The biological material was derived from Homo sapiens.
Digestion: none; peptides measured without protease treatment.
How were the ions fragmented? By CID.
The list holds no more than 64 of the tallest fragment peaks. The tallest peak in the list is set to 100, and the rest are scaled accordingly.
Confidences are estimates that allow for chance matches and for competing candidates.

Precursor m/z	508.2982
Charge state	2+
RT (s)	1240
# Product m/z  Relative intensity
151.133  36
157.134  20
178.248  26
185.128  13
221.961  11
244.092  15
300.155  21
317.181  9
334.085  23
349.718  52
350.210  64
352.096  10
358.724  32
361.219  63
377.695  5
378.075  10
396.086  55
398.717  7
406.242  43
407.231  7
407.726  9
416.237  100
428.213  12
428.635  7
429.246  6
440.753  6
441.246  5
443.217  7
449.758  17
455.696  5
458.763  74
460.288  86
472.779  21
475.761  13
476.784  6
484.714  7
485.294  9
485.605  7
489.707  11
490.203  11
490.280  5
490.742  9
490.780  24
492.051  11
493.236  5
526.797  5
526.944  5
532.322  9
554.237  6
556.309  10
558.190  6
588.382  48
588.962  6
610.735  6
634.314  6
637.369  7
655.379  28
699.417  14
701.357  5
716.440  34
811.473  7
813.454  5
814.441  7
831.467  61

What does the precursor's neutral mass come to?
1014.582 Da, calculated as (m/z − 1.00728) × 2.

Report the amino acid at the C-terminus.
V, valine.

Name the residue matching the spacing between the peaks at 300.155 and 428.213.
That is a gap of 128.058, so it matches glutamine (Q) (residue mass 128.059).

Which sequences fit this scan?
ALDQKVRSV - 99%

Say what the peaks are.
a_2 at 157.134, b_2 at 185.128, internal DQ at 244.092, b_3 at 300.155, y_6-H2O++ at 349.718, y_6-NH3++ at 350.210, y_6++ at 358.724, y_3 at 361.219, b_7++ at 406.242, y_7-H2O++ at 407.231, y_7-NH3++ at 407.726, y_7++ at 416.237, b_4 at 428.213, b_8-H2O++ at 440.753, b_8-NH3++ at 441.246, b_8++ at 449.758, y_4 at 460.288, y_8++ at 472.779, b_5 at 556.309, y_5 at 588.382, b_6-H2O at 637.369, b_6 at 655.379, y_6-NH3 at 699.417, y_6 at 716.440, b_7 at 811.473, y_7-H2O at 813.454, y_7-NH3 at 814.441, y_7 at 831.467

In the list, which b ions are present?
b2, b3, b4, b5, b6, b7 and b8.

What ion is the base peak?
m/z 416.237, ion y_7++, the last 7 residues (DQKVRSV), charge 2+.

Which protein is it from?
Microtubule-associated protein 1A (MAP1A, P78559), residues 1498 to 1506.